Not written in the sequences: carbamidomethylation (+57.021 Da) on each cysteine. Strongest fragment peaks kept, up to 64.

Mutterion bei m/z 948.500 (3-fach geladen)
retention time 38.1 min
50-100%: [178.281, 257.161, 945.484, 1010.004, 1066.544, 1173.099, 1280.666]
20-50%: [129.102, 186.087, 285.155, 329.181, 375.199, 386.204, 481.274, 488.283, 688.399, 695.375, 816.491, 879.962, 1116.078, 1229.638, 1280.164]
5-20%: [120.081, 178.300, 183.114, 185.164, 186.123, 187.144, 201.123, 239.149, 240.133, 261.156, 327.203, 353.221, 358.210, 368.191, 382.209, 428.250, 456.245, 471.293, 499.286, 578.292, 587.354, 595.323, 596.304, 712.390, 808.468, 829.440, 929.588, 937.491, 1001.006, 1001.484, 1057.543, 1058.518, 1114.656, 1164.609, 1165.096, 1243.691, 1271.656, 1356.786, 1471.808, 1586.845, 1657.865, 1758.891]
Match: GAGVTLNVLEMTADDLENALKTVINNK, 0.99
Elemental formula: C121H207N33O43S
Monoisotopic mass: 2842.4746 Da
Matched intensity: 86%
Measured neutral mass: 2842.478 Da
Stretches of unproven order: G1-G3, N18-A19, N26-K27
Peak assignments: {"129.102": "y1-H2O", "183.114": "internal VT-H2O", "186.087": "b3", "201.123": "internal VT", "257.161": "a4", "261.156": "y2", "285.155": "b4", "327.203": "internal LNV", "329.181": "internal TLN", "358.210": "a5", "368.191": "b5-H2O", "375.199": "y3", "386.204": "b5", "428.250": "internal VTLN", "456.245": "internal NVLE", "471.293": "a6", "481.274": "b6-H2O", "488.283": "y4", "499.286": "b6", "587.354": "y5", "595.323": "b7-H2O", "596.304": "b7-NH3", "688.399": "y6", "695.375": "b8-NH3", "712.390": "b8", "808.468": "b9-NH3", "816.491": "y7", "829.440": "y15++", "879.962": "y16++", "929.588": "y8", "937.491": "b10-NH3", "945.484": "y17++", "1001.006": "y18-H2O++", "1001.484": "y18-NH3++", "1010.004": "y18++", "1057.543": "y19-H2O++", "1066.544": "y19++", "1114.656": "y10", "1116.078": "y20++", "1164.609": "y21-NH3++", "1173.099": "y21++", "1229.638": "y22++", "1243.691": "y11", "1271.656": "y23-NH3++", "1280.164": "y23++", "1280.666": "y23++ iso1", "1356.786": "y12", "1471.808": "y13", "1586.845": "y14", "1657.865": "y15", "1758.891": "y16"}

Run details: The sample derives from Mus musculus. Sample details: material: chromatoid body from testis; genotype: control (Smg6 floxed, Ngn3-Cre negative); extract: DDX4 immunoprecipitation (chromatoid body isolation). Digestion enzyme: trypsin. Acquired on LTQ Orbitrap Elite with HCD.